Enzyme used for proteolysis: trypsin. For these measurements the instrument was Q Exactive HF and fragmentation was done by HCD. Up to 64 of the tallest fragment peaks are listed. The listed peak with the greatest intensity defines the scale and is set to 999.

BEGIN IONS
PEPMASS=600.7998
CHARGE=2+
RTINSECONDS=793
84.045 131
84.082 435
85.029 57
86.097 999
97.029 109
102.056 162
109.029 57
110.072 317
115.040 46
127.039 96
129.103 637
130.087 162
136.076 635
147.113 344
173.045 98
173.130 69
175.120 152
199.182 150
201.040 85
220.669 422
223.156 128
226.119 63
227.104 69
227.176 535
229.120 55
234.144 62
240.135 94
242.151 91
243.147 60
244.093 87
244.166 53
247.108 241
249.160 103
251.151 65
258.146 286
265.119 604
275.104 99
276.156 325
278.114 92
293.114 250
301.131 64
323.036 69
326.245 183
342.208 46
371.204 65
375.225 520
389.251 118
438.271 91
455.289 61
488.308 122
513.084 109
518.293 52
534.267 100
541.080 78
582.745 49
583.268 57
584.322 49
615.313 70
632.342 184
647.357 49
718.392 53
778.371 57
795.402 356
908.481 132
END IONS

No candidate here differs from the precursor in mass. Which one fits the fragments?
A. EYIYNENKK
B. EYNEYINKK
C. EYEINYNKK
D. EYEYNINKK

The peptide is EYIYNENKK (A).

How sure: 99%
Fragment ions: Imm-L/I at 86.10 | y1-18 at 129.10 | Imm-Y at 136.08 | a2 at 265.12 | Imm-K-17 at 84.08 | y6 at 795.40 | y1 at 147.11 | b2 at 293.11 | y5 at 632.34 | a1 at 102.06 | y1-17 at 130.09 | y7 at 908.48 | Imm-E-18 at 84.05 | y3 at 389.25 | b2-18 at 275.10 | y5-17 at 615.31 | y6-17 at 778.37 | y4 at 518.29